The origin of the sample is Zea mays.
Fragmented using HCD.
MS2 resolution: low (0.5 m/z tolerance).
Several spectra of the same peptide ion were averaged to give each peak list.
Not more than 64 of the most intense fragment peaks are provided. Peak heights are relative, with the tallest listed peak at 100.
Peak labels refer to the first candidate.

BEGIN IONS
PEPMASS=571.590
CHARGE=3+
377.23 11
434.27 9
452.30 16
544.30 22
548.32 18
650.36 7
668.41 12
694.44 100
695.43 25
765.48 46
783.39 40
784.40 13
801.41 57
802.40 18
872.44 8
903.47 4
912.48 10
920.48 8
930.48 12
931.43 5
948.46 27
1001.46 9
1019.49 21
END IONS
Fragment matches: {"377.23": "b3-H2O", "434.27": "b4-H2O", "452.30": "b4", "668.41": "b6-H2O", "694.44": "y6", "695.43": "y6 isotope", "765.48": "y7", "801.41": "b7", "802.40": "b7 isotope", "912.48": "y8", "930.48": "b8-H2O", "948.46": "b8", "1001.46": "b9-H2O", "1019.49": "b9"}
Candidates, best first:
* EQHGSFDFAFVDADK - good, 90%
Calculated mass: 1711.7478 Da; Intensity explained: 75%; Bond coverage: 4 of 14; Protein: Caffeoyl-CoA O-methyltransferase 2 (CCOAOMT2, Q9XGD5); Protein's organism: Zea mays